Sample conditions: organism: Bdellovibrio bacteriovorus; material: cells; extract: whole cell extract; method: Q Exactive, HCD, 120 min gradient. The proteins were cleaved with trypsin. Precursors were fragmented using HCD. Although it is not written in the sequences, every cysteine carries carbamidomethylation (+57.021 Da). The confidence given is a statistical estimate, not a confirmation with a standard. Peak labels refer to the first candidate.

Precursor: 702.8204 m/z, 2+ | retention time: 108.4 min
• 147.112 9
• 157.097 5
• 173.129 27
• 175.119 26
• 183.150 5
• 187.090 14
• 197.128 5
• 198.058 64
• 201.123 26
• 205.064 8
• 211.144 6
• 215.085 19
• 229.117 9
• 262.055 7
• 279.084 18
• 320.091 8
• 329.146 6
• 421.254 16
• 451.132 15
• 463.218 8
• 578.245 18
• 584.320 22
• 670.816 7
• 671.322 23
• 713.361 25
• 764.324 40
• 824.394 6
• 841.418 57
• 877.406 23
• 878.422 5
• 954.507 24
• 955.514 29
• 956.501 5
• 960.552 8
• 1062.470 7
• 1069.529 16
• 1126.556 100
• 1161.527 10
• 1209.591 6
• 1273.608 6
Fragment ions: 175.119 = y1, 421.254 = y3, 584.320 = y4, 713.361 = y5, 841.418 = y6, 954.507 = y7, 1069.529 = y8, 1126.556 = y9, 279.084 = b2, 451.132 = b4, 824.394 = y6-17, 1209.591 = y10-64, 215.085 = b2-64, 670.816 = prec-64^2, 201.123 = int DI-28, 205.064 = int M[Oxidation]G, 229.117 = int DI, 320.091 = int M[Oxidation]GD, 955.514 = y7 isotope
Rank 1: MM[Oxidation]GDIQEYFVR - leaning; or M[Oxidation]MGDIQEYFVR - doubtful
Species: Bdellovibrio bacteriovorus
Measured neutral mass: 1403.626 Da